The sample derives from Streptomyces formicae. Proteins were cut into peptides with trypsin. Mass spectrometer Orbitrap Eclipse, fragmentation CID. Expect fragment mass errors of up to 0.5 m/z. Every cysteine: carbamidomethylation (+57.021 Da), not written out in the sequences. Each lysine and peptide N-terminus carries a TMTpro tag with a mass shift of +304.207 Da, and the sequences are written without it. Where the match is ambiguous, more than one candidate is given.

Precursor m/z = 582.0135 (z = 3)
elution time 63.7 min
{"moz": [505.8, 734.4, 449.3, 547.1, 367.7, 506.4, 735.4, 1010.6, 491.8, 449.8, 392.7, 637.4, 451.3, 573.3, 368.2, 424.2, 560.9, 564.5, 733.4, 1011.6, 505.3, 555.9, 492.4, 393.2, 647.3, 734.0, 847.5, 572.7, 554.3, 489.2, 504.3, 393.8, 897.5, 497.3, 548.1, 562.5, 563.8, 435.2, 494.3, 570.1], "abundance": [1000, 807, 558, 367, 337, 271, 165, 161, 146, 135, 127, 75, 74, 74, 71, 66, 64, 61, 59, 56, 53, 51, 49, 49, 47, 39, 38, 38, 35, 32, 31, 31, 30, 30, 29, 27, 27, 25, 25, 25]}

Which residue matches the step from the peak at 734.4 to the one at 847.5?
Difference 113.1, in line with leucine or isoleucine (L/I) (residue mass 113.1).

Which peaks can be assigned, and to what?
* 451.3 = y1 +K
* 637.4 = y3 +GE
* 734.4 = y4 +P
* 367.7 = y4++
* 847.5 = y5 +L
* 424.2 = y5++
* 392.7 = b4++
* 897.5 = b5 +L
* 449.3 = b5++
* 1010.6 = b6 +L
* 505.8 = b6++
* 647.3 = b9++ +PGE
* 504.3 = a2
* 735.4 = y4 isotope
* 1011.6 = b6 isotope

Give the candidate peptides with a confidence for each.
#1 LNHDLLPGEK | high, 99%

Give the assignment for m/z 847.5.
mz=847.5; ion=y5; description=the last 5 residues (LPGEK), charge 1+